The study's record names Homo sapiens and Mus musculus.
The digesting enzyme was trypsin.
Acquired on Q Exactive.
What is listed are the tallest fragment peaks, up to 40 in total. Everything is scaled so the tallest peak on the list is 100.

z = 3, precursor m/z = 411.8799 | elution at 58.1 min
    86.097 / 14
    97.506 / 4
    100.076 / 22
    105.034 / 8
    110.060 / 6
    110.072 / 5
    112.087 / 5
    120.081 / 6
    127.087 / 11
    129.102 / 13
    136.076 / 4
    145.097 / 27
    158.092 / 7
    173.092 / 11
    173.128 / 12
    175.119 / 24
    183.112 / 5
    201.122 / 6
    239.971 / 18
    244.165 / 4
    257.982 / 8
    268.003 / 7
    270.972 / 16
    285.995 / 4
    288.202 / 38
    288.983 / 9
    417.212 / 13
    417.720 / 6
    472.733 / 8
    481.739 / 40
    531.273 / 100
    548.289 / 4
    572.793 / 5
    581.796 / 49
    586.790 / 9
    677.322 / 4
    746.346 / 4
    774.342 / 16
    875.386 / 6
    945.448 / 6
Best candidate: ATVEREMELR
ID confidence: confident, 99%
Next best: none
Chemical formula: C50H88N16O18S | Theoretical neutral mass: 1232.6183 Da | Precursor mass error: -0.4 ppm | Bond coverage: 7 of 9 | Observed mass: 1232.618 Da
Matched peaks:
175.119: y1+ +R
288.202: y2+ +L
548.289: y4+ +ME
677.322: y5+ +E
481.739: y7++ +ER
531.273: y8++ +V
581.796: y9++ +T
173.092: b2+ +AT
158.092: y1-NH3+
945.448: y7-NH3+
472.733: y7-H2O++
572.793: y9-H2O++
145.097: a2+
244.165: a3+
173.128: int TV-CO
183.112: int TV-H2O
201.122: int TV
86.097: imm L/I
112.087: imm R-NH3